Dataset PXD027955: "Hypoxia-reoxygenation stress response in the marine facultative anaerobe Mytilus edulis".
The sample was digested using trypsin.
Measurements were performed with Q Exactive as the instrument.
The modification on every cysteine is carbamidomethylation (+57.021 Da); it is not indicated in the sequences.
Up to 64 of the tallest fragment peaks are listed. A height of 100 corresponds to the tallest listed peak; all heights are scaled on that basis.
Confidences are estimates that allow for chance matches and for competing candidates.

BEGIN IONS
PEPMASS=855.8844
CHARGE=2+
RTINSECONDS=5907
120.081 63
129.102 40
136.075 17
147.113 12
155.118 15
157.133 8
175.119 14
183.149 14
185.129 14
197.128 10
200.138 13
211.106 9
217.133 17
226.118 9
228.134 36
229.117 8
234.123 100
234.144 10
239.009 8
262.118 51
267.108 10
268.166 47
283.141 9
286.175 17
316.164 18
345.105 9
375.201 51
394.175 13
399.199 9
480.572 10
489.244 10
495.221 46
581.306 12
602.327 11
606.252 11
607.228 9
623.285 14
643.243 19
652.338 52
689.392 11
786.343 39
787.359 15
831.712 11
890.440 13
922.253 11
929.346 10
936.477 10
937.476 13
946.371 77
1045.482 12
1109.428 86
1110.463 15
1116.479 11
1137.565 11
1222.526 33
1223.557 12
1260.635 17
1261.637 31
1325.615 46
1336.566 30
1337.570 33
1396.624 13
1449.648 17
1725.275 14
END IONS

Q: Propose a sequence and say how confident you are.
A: NFLNLYCYQTCSK [very high, 99%]

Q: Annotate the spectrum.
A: 120.081 = imm. F | 129.102 = y1-H2O | 136.075 = imm. Y | 147.113 = y1 | 200.138 = internal LN-CO | 228.134 = internal LN | 234.123 = a2 | 234.144 = y2 | 262.118 = b2 | 375.201 = b3 | 394.175 = y3 | 489.244 = b4 | 495.221 = y4 | 602.327 = b5 | 606.252 = y5-NH3 | 623.285 = y5 | 786.343 = y6 | 929.346 = y7-NH3 | 946.371 = y7 | 1109.428 = y8 | 1222.526 = y9 | 1336.566 = y10 | 1337.570 = y10 13C | 1449.648 = y11

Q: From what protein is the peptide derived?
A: NPC1 (MEDL_44549, A0A8S3TDE6), residues 124 to 136.

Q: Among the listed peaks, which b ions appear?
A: b2, b3, b4 and b5.

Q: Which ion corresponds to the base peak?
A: The ion a2 gives the peak at m/z 234.123; it corresponds to the first 2 residues (NF), charge 1+, minus CO.